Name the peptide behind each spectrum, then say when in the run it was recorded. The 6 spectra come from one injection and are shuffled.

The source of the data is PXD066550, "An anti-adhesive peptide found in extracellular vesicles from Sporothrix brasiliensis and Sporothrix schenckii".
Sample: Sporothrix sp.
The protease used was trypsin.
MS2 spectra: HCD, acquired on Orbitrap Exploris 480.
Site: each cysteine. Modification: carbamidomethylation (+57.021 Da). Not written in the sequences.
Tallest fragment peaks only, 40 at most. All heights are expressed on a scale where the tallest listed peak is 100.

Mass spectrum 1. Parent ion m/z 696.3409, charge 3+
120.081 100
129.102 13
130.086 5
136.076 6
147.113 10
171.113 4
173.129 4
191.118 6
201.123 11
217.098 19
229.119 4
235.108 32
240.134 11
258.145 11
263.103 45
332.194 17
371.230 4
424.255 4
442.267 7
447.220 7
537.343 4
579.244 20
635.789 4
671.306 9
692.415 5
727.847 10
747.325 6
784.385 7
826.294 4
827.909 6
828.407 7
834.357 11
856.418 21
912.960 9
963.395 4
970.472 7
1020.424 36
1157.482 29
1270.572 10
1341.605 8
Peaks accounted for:
m/z 120.081: F immonium
m/z 129.102: y1-H2O
m/z 130.086: y1-NH3
m/z 147.113: y1
m/z 171.113: internal LG
m/z 173.129: internal SL-CO
m/z 201.123: internal SL
m/z 229.119: internal DL
m/z 235.108: a2
m/z 258.145: y2-NH3
m/z 263.103: b2
m/z 332.194: y3
m/z 371.230: internal LGSL
m/z 447.220: y4
m/z 579.244: y12^2
m/z 635.789: y13^2
m/z 671.306: y14^2
m/z 727.847: y15^2
m/z 747.325: y8
m/z 784.385: y16^2
m/z 827.909: y17^2
m/z 828.407: y17^2 13C
m/z 834.357: y9
m/z 856.418: y18^2
m/z 912.960: y19^2
m/z 963.395: y10
m/z 970.472: y20^2
m/z 1020.424: y11
m/z 1157.482: y12
m/z 1270.572: y13
m/z 1341.605: y14
Leading candidate: FDLGSLLALHGESGGGEDGQK
Reliability: near certain
Recorded at 91.1 min

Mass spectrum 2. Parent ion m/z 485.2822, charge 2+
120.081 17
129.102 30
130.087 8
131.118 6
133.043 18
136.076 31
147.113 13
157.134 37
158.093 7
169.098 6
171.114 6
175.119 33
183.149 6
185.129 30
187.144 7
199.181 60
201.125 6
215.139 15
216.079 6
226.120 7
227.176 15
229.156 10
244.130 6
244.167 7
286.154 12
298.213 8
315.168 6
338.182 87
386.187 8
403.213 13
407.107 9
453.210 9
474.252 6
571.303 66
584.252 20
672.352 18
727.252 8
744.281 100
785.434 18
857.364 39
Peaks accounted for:
m/z 157.134: a2
m/z 158.093: y1-NH3
m/z 175.119: y1
m/z 185.129: b2
m/z 286.154: y5^2
m/z 298.213: b3
m/z 386.187: y3-NH3
m/z 403.213: y3
m/z 474.252: y4
m/z 571.303: y5
m/z 672.352: y6
m/z 785.434: y7
Leading candidate: ALLTPAPMR
Reliability: near certain
Apparently also in the isolation window: ILCMDYR (2+, m/z 485.73): b2 227.176, y2 338.182, y3 453.210, y4 584.252, y5 744.281, y6 857.364
Recorded at 47.6 min

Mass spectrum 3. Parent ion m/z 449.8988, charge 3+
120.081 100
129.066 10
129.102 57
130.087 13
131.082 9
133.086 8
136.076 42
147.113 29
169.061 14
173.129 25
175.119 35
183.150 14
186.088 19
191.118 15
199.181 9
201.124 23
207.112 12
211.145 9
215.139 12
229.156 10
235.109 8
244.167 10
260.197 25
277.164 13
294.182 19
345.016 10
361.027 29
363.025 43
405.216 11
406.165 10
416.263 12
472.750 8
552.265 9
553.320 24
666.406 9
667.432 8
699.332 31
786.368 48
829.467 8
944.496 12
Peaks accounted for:
m/z 120.081: F immonium
m/z 136.076: Y immonium
m/z 169.061: b2-NH3
m/z 175.119: y1
m/z 186.088: b2
m/z 277.164: y4^2
m/z 416.263: y3
m/z 472.750: y7^2
m/z 553.320: y4
m/z 666.406: y5
m/z 829.467: y6
m/z 944.496: y7
Leading candidate: GQAFDYLHQLR
Reliability: near certain
Recorded at 63.1 min

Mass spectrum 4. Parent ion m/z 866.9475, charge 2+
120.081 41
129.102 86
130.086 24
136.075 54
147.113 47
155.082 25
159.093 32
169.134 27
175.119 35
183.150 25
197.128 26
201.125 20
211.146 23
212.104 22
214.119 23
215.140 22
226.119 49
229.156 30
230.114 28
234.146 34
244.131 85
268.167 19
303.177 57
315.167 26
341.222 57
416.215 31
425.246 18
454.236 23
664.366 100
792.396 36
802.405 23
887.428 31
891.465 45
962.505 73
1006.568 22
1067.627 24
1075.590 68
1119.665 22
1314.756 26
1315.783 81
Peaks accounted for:
m/z 120.081: F immonium
m/z 175.119: y1
m/z 214.119: b2
m/z 303.177: y2
m/z 315.167: a3
m/z 792.396: y6
m/z 891.465: y7
m/z 962.505: y8
m/z 1075.590: y9
Leading candidate: VNEDSILAVQVFDQR
Reliability: near certain
Recorded at 88.5 min

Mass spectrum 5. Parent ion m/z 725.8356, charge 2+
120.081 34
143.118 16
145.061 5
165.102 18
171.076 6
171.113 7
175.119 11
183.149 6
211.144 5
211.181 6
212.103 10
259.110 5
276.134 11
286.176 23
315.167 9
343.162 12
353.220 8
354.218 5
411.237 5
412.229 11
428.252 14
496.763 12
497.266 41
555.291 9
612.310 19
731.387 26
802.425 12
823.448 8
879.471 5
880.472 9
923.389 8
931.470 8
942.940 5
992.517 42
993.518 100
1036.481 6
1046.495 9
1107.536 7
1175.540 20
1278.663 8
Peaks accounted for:
m/z 120.081: F immonium
m/z 175.119: y1
m/z 259.110: b2-NH3
m/z 276.134: b2
m/z 731.387: y7
m/z 802.425: y8
m/z 931.470: y9
m/z 1046.495: y10
m/z 1175.540: y11
Leading candidate: FQEDEAPSGMLAR
Reliability: near certain
Recorded at 51.6 min

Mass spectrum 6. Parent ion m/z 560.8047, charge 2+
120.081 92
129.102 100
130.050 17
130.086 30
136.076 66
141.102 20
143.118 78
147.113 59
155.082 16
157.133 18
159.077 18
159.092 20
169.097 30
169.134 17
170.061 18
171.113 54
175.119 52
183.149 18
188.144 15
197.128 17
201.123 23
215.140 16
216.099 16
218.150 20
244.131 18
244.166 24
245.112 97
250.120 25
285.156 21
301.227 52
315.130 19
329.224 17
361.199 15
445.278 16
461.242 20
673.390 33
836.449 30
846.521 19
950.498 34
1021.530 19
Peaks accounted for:
m/z 129.102: y1-H2O
m/z 130.086: y1-NH3
m/z 136.076: Y immonium
m/z 143.118: a2
m/z 147.113: y1
m/z 171.113: b2
m/z 285.156: b3
m/z 315.130: internal DQA
m/z 445.278: y4
m/z 673.390: y6
m/z 836.449: y7
m/z 950.498: y8
m/z 1021.530: y9
Leading candidate: VANYIDQAVK
Reliability: near certain
Recorded at 43.9 min